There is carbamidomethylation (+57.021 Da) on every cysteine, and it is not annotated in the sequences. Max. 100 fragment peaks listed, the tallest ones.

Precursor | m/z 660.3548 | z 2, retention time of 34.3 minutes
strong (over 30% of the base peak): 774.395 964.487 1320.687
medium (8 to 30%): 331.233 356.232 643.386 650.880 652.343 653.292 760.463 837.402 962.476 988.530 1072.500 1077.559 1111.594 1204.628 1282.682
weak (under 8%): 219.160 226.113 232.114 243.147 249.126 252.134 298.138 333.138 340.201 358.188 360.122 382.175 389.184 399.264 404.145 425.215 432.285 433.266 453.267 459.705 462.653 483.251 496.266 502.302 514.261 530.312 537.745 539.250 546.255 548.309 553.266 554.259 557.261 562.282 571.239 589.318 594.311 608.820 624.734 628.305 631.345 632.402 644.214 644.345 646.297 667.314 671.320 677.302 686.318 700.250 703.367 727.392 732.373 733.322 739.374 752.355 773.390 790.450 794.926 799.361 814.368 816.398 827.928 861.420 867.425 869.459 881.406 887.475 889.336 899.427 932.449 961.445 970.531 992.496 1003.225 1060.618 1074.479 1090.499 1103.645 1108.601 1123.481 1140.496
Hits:
- NKIPEAIEFMK: 95%
Modifications: none
Molecular formula: C60H98N14O17S
Matched intensity: 24%
Backbone bonds with an ion: 5 of 10
Neutral mass: 1318.695 Da
Residues the ladder does not order: N1-K2, E5-I7, F9-K11
Fragment assignments: 243.147 = b2+ | 298.138 = PEA internal | 356.232 = b3+ | 425.215 = y3+ | 554.259 = y4+ | 867.425 = y7+ | 964.487 = y8+ | 1077.559 = y9+

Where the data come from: This sample is of Flavobacterium johnsoniae origin. Protein cleavage by trypsin. The measurements were made on timsTOF Pro.